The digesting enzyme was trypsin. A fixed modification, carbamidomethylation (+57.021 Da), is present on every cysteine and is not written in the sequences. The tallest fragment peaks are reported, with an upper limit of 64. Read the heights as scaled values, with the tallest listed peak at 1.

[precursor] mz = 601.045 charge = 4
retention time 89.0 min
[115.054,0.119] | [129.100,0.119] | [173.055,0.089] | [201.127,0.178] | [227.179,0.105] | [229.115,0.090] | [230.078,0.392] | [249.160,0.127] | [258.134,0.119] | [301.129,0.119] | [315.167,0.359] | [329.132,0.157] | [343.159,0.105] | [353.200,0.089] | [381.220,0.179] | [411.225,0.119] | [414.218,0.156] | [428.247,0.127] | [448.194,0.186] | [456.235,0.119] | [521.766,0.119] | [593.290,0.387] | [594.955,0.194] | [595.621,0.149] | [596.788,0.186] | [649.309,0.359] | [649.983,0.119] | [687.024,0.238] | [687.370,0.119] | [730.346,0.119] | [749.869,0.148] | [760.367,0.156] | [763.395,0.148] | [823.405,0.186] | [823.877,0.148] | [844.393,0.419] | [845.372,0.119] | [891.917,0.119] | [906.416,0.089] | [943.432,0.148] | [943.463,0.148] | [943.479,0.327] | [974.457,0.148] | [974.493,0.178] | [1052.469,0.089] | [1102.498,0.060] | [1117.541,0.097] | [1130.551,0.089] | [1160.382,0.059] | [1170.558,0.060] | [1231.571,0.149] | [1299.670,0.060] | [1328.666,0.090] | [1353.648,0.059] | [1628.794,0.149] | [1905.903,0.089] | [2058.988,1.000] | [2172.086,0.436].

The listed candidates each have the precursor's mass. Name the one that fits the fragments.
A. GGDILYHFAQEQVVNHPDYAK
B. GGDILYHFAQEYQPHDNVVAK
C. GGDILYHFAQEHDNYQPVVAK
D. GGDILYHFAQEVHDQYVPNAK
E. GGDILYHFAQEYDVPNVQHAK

A
b and y ions matched: 18 for A, 11 for B, 11 for C, 11 for D and 11 for E.

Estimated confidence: 0.99
Matched peaks: y3 = 381.220 | y5 = 593.290 | y6 = 730.346 | y7 = 844.393 | y8 = 943.463 | y9++ = 521.766 | y13++ = 749.869 | y14++ = 823.405 | y15++ = 891.917 | y15+++ = 594.955 | y16+++ = 649.309 | y17 = 2058.988 | y18 = 2172.086 | b3 = 230.078 | b4 = 343.159 | b9 = 974.457 | b11 = 1231.571 | b17 = 1905.903 | y2-NH3 = 201.127 | y14-NH3 = 1628.794 | a4 = 315.167 | prec-NH3++++ = 596.788 | GD internal = 173.055 | DI internal = 229.115 | YH internal = 301.129 | YHF internal = 448.194